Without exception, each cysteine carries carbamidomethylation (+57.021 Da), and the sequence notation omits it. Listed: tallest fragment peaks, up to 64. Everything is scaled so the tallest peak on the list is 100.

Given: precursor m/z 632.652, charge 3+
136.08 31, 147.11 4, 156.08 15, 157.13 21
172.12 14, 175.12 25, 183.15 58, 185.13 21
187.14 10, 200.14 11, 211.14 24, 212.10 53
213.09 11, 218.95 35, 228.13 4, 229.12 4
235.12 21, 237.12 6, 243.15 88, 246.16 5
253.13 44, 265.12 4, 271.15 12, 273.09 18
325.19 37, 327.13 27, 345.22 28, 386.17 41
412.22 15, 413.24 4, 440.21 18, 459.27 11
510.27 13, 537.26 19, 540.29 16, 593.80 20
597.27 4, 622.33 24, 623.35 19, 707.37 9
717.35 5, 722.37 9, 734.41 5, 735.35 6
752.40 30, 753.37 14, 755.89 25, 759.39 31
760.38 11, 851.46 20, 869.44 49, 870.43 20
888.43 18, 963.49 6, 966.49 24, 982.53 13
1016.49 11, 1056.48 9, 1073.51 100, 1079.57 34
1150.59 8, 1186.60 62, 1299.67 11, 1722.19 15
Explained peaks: 136.08 -> immonium Y; 175.12 -> y1; 200.14 -> internal NI-CO; 212.10 -> internal PN; 213.09 -> internal DP; 228.13 -> internal NI; 243.15 -> a2; 246.16 -> y2; 271.15 -> b2; 325.19 -> internal PNI; 327.13 -> internal DPN; 386.17 -> b3; 440.21 -> internal DPNI; 459.27 -> y4; 537.26 -> y9++; 593.80 -> y10++; 597.27 -> b5; 622.33 -> y5; 707.37 -> y12++; 755.89 -> y13++; 759.39 -> y6; 870.43 -> y7-H2O; 888.43 -> y7; 1016.49 -> y8; 1056.48 -> y9-NH3; 1073.51 -> y9; 1186.60 -> y10; 1299.67 -> y11
Ranked matches:
- (+26.02)-IMDPNIIGQEHYNVAR, probable
Calculated monoisotopic mass: 1894.9360 Da
Matched intensity: 53%
Residues the ladder does not order: I1-M2, N13-V14

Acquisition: Taxon: Drosophila melanogaster. Experimental condition: material: flight muscle. Proteins were subjected to digestion with trypsin. Tandem mass spectra were obtained on Q Exactive HF by means of HCD fragmentation.